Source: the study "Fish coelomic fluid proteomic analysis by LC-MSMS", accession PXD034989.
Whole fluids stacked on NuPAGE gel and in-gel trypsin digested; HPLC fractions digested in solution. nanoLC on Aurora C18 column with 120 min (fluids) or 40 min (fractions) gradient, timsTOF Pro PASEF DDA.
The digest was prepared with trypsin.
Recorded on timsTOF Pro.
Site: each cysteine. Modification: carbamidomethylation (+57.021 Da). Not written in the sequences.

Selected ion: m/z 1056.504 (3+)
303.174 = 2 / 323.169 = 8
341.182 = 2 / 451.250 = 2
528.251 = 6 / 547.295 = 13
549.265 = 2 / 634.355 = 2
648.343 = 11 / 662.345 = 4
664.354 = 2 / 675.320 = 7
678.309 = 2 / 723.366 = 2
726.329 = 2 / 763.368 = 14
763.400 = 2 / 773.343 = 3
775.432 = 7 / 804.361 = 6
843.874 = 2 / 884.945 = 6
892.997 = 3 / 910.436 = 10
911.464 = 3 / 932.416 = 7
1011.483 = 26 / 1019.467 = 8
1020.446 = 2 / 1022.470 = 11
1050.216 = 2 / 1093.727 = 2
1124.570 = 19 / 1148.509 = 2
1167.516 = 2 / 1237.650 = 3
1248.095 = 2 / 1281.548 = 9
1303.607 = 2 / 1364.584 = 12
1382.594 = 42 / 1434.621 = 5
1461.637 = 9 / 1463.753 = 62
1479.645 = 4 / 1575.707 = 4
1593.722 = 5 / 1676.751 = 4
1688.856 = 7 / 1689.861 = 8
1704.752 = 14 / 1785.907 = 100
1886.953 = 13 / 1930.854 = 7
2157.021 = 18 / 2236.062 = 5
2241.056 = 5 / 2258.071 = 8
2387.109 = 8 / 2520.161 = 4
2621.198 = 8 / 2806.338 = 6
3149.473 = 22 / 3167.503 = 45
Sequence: HNLYFEQSFDTPPQPEIITFDTPFAGR - 0.99
Mods: none
Chemical formula: C147H207N35O44
Calculated mass: 3166.5036 Da
Protein: Biotinidase (LOC116066871, A0A8C9ZR97)
Protein positions: 186-212
Order not fixed by the main ion series: H1-Y4, S8-D10, P13-Q14, P15-E16, P23-F24, A25-R27
Peaks accounted for:
- 303.174: y3
- 547.295: y5
- 648.343: y6
- 763.368: y7
- 910.436: y8
- 1011.483: y9
- 1124.570: y10
- 1237.650: y11
- 1463.753: y13
- 1688.856: y15
- 1785.907: y16
- 1886.953: y17
- 2236.062: y20
- 528.251: b4
- 675.320: b5
- 804.361: b6
- 932.416: b7
- 1281.548: b10
- 1382.594: b11
- 1479.645: b12
- 1704.752: b14
- 1930.854: b16
- 1022.470: b17 2+
- 2157.021: b18
- 2258.071: b19
- 2520.161: b21
- 2621.198: b22
- 723.366: y13-H2O 2+
- 884.945: y16-NH3 2+
- 1148.509: b9-H2O
- 1364.584: b11-H2O
- 1461.637: b12-H2O
- 843.874: b14-H2O 2+
- 2241.056: b19-NH3
- 2387.109: b20-H2O
- 1676.751: a14
- 3167.503: prec
- 323.169: int(PPQ)
- 549.265: int(PPQPE)
- 662.345: int(PPQPEI)
- 1689.861: y15 isotope